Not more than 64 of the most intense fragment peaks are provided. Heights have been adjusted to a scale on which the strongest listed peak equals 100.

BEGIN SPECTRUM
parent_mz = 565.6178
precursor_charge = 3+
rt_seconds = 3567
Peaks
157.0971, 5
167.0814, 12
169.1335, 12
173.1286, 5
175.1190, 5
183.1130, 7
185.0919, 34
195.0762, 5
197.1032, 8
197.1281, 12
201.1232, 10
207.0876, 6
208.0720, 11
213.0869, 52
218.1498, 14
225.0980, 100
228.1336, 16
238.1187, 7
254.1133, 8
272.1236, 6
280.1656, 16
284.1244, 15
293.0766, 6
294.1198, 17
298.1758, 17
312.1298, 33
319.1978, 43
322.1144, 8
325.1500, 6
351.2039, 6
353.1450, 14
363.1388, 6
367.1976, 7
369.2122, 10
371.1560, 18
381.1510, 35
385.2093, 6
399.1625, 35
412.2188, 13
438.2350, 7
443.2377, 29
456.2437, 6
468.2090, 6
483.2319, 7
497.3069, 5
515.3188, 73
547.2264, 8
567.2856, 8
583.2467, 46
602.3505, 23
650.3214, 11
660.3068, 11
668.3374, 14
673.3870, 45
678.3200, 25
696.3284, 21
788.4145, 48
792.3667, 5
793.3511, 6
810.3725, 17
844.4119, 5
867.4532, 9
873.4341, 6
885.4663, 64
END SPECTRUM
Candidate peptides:
#1 SHSSPSLNPDASPVTAK	0.99
Modified residues: none
Protein's organism: Mus musculus
Precursor neutral mass: 1693.832 Da
Peak assignments:
ion	m/z
y2	218.1498
y3	319.1978
y5	515.3188
y6	602.3505
y7	673.3870
y8	788.4145
y9	885.4663
y9^2	443.2377
b2	225.0980
b3	312.1298
b4	399.1625
b6	583.2467
b7	696.3284
b8	810.3725
y2-NH3	201.1232
y5-H2O	497.3069
y9-H2O	867.4532
b2-H2O	207.0876
b3-H2O	294.1198
b4-H2O	381.1510
b7-H2O	678.3200
b8-H2O	792.3667
b8-NH3	793.3511
a2	197.1032
a7	668.3374
int SP-CO	157.0971
int SP-H2O	167.0814
int PV-CO	169.1335
int SP	185.0919
int PV	197.1281
int PD	213.0869
int LN	228.1336
int SSP-H2O	254.1133
int SSP	272.1236
int PSL-H2O	280.1656
int PDA	284.1244
int PSL	298.1758
int PVTA	369.2122
int PDAS	371.1560
int SPSL	385.2093
int PSLN	412.2188
int PDASP	468.2090

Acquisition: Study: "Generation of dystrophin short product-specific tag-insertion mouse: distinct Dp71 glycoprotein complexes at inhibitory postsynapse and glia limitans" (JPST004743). The sample was taken from Mus musculus. Enzyme: trypsin. The measurements used Q Exactive as the mass spectrometer and HCD for fragmentation.